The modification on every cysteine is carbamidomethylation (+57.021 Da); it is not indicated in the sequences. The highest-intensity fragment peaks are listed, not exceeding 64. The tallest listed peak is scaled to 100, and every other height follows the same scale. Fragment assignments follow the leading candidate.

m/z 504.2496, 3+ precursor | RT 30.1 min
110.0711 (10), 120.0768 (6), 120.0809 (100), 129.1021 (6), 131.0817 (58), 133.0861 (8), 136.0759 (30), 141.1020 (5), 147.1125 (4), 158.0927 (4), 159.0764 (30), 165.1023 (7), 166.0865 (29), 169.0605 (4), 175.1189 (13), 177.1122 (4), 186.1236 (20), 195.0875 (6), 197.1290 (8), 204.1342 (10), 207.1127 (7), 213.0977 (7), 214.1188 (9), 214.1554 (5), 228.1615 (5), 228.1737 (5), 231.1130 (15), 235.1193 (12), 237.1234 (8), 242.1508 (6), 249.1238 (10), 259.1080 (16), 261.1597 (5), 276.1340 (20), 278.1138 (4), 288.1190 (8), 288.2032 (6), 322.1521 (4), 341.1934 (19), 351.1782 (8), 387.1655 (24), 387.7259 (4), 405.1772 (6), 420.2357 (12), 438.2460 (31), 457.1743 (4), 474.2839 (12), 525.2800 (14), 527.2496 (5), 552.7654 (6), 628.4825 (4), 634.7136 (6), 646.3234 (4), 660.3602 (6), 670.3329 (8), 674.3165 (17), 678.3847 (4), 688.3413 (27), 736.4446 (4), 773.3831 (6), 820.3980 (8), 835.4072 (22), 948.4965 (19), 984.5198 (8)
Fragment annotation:
* 110.07 = immonium H
* 120.08 = immonium F
* 129.10 = y1-H2O
* 131.08 = a2
* 136.08 = immonium Y
* 147.11 = y1
* 159.08 = b2
* 186.12 = y2-H2O
* 195.09 = internal-HG
* 204.13 = y2
* 214.16 = internal-QL-CO
* 235.12 = internal-PH
* 242.15 = internal-QL
* 261.16 = internal-LF
* 276.13 = internal-FQ
* 288.12 = b3
* 322.15 = internal-SPH
* 341.19 = y3
* 387.17 = internal-EFQ-H2O
* 405.18 = internal-EFQ
* 420.24 = y4-H2O
* 438.25 = y4
* 525.28 = y5
* 670.33 = y6-H2O
* 688.34 = y6
* 835.41 = y7
* 948.50 = y8
Best candidate: SAEFQLFYSPHGK (confidence 0.99)
Modifications: none
Calculated monoisotopic mass: 1509.7252 Da
Error: +1.2 ppm
Explained intensity: 64%
Bonds covered: 10 of 12

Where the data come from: The enzyme used for digestion was trypsin. Data were collected on Q Exactive.